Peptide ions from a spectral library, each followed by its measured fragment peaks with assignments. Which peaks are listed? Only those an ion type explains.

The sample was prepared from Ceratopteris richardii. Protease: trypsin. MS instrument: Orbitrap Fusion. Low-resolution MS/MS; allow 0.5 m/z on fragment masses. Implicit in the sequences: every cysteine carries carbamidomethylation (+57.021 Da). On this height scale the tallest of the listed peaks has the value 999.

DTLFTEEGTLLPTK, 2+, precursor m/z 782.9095
312.10 52 b3-H2O
330.08 78 b3
345.07 715 y3
458.20 504 y4
477.15 65 b4
571.27 67 y5
578.19 56 b5
672.34 56 y6
689.18 67 b6-H2O
707.07 47 b6
729.23 236 y7
730.26 74 y7 isotope
773.82 353 precursor-H2O++
818.23 48 b7-H2O
836.10 107 b7
837.16 47 b7 isotope
858.34 104 y8
987.41 133 y9
994.20 74 b9
1070.29 84 y10-H2O
1088.33 310 y10
1089.32 610 b10-H2O
1090.24 281 b10-H2O isotope
1107.24 368 b10
1108.26 172 b10 isotope
1202.28 394 b11-H2O
1203.24 345 b11-H2O isotope
1220.28 999 b11
1221.29 649 b11 isotope
1235.37 160 y11
Chance of being right: 99%